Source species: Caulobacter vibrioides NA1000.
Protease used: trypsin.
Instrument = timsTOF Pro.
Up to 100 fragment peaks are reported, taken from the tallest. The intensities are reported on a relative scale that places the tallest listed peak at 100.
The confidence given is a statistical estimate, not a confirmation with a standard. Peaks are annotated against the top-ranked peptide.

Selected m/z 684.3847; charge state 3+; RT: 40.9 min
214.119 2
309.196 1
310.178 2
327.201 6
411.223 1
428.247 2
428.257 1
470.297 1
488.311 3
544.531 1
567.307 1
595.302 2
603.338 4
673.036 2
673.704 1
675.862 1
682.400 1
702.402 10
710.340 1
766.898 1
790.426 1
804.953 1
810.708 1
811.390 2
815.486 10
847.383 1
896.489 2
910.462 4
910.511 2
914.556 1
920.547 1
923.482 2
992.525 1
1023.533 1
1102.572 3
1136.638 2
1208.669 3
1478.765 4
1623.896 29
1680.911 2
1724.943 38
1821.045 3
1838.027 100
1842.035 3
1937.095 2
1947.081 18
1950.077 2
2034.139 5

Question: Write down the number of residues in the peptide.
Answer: 18 residues long.

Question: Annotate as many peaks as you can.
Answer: 488.311 y4, 603.338 y5, 702.402 y6, 815.486 y7, 914.556 y8, 1623.896 y14, 1724.943 y15, 1838.027 y16, 1937.095 y17, 214.119 b2, 327.201 b3, 428.247 b4, 470.297 y4-18, 910.511 y16-18(2+), 310.178 b3-17, 411.223 b4-17

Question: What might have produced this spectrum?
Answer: NVLTPRPETEVIVDEVLK (prob. 99%)

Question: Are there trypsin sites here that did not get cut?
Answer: Count: 0.

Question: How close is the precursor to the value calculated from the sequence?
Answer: m/z (calc) = 684.3843; error = +0.6 ppm.

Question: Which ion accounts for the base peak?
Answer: m/z: 1838.027 | Ion: y16 | Description: the last 16 residues (LTPRPETEVIVDEVLK), charge 1+

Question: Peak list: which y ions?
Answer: y4, y5, y6, y7, y8, y14, y15, y16 and y17.